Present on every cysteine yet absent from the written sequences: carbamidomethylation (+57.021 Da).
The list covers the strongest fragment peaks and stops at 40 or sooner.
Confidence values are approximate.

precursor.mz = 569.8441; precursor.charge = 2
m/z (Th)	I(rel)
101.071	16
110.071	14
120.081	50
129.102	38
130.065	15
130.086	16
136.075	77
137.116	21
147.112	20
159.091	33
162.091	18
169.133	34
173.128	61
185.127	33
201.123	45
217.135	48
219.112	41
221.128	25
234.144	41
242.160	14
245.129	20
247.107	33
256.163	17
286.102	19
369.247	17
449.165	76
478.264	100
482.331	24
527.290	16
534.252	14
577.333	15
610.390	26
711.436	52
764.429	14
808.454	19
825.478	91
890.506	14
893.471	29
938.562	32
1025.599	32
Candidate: LSINTQLLAR(+10.01)
Confidence in the match: very high, 99%
Elemental formula: C43[13C]6H89N11[15N]4O15
Bonds covered: 9 of 9
Source protein: Dimethyladenosine transferase (DIMT1, Q9UNQ2)
Location: 175-184
Protein's organism: Homo sapiens
Fragment ions: 101.071: imm Q, 173.128: a_2, 185.127: y_1, 201.123: b_2, 256.163: y_2, 369.247: y_3, 482.331: y_4, 610.390: y_5, 711.436: y_6, 808.454: y_7-NH3, 825.478: y_7, 938.562: y_8, 1025.599: y_9

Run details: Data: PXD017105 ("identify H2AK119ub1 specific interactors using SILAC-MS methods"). Derived from Homo sapiens. The sample: strain: HEK293T; material: nuclear extract pull-down; extract: mononucleosome pull-down, in-gel digest; bait: H2AK119ub1 mononucleosome and unmodified H2A mononucleosome mixed. Enzymatic digestion was performed using trypsin. MS/MS on Q Exactive, fragmentation by HCD.